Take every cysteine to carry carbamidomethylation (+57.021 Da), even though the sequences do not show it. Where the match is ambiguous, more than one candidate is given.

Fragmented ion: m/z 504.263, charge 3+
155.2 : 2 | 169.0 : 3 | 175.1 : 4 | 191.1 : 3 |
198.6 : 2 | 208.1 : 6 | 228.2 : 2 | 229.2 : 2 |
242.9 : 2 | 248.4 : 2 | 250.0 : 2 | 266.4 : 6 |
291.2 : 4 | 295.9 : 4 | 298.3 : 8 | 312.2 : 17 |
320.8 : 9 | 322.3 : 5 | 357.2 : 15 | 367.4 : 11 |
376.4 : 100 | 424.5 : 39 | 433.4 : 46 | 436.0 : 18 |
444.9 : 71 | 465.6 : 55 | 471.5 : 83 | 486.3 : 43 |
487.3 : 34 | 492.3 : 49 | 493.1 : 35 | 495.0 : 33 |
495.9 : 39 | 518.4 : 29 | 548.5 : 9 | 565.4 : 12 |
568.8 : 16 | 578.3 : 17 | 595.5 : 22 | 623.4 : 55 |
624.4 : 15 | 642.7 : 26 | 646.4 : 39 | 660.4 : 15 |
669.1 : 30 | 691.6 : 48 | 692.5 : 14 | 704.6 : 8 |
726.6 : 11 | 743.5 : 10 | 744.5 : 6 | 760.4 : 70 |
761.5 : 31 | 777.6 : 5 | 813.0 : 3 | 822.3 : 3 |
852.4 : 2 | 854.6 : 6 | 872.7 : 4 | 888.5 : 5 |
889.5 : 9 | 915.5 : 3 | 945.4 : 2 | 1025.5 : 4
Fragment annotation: b6²⁺ (376.4) | y7²⁺ (444.9) | y6 (760.4) | b5 (623.4) | b7²⁺ (433.4) | b4 (486.3) | y5 (646.4) | b7-H2O²⁺ (424.5) | y6 iso1 (761.5) | b11²⁺ (669.1) | y4 (518.4) | y10²⁺ (642.7) | b10-H2O²⁺ or a5 (595.5) | y7-H2O²⁺ (436.0) | y9²⁺ (578.3) | b5²⁺ (312.2) | y9-H2O²⁺ (568.8) | b3 (357.2) | b5 iso1 (624.4) | b6-H2O²⁺ (367.4) | y7 (888.5) | y1 (175.1) | y8 (1025.5) | b2 (228.2)
Suggested sequence: RAEEHKNQTIER
Confidence: confident, 99%
Modifications: none | Calculated monoisotopic mass: 1509.7648 Da | Cleavages seen: 8 of 11 | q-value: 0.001 | Protein match: INO80 complex subunit B (Ino80b, Q99PT3) | Location: 247-258 | Taxon: Mus musculus | Neutral mass: 1509.767 Da | Order not shown by the fragments: R1-A2, T9-E11

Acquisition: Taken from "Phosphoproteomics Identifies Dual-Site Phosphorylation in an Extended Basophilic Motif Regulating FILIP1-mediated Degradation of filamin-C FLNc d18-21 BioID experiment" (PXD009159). The sample analysed here came from Mus musculus. The study asks which proteins lie close to the filamin-C (FLNc) Ig-like domains 18-21, including its unique insert, in contracting mouse myotubes, using quantitative BioID. SILAC-labelled C2 myotubes expressing BirA* alone, BirA*-FLNc d18-21 with biotin, or BirA*-FLNc d18-21 without biotin were mixed 1:1:1 before streptavidin pull-down. Sample conditions: strain: C2; material: myotubes; treatment: electrical pulse stimulation 4 h; time: differentiation day 4; extract: streptavidin pull-down of biotinylated proteins; mixed conditions: BirA* control, BirA*-FLNc d18-21 with biotin, BirA*-FLNc d18-21 without biotin. Digestion was done with trypsin. Recorded on LTQ Orbitrap Elite. The fragment scans are low resolution (about ±0.5 m/z).